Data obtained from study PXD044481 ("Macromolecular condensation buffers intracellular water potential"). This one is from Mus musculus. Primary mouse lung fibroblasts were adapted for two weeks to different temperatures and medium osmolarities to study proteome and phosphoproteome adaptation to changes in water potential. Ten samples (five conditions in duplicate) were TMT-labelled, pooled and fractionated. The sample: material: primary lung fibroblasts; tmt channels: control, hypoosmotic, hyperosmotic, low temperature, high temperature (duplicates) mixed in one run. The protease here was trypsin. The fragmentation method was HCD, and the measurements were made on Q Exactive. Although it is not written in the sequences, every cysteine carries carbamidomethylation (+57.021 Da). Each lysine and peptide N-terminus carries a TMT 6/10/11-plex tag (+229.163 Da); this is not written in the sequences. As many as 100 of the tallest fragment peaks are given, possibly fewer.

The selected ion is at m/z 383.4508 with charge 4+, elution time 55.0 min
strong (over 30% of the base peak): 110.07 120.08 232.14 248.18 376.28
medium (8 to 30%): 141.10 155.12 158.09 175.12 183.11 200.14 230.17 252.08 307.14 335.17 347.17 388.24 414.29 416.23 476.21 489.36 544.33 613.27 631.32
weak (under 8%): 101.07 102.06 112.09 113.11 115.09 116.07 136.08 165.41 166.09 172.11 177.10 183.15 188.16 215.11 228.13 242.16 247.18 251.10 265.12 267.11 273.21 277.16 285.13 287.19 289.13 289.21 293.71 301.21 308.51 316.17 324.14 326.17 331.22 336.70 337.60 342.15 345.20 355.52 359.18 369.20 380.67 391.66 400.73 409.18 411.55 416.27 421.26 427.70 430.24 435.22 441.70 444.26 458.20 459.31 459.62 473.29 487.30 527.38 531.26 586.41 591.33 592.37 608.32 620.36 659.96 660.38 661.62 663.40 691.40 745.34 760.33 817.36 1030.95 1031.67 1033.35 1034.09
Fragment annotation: 175.12 = y1 +R | 232.14 = y2 +G | 347.17 = y3 +D | 476.21 = y4 +E | 613.27 = y5 +H | 307.14 = y5(2+) | 760.33 = y6 +F | 380.67 = y6(2+) | 817.36 = y7 +G | 409.18 = y7(2+) | 158.09 = y1-NH3 | 215.11 = y2-NH3 | 458.20 = y4-H2O | 342.15 = int. GFH | 102.06 = immonium E | 110.07 = immonium H | 112.09 = immonium R-NH3 | 120.08 = immonium F | 230.17 = cleaved tag
Best match: NIASVGFHEDGR - 0.98
PTMs: only the fixed ones
Elemental formula: C63[13C]4H104N19[15N]O21
Explained intensity: 43%
Backbone bonds with an ion: 7 of 11
Taxon: Mus musculus
Observed mass: 1529.774 Da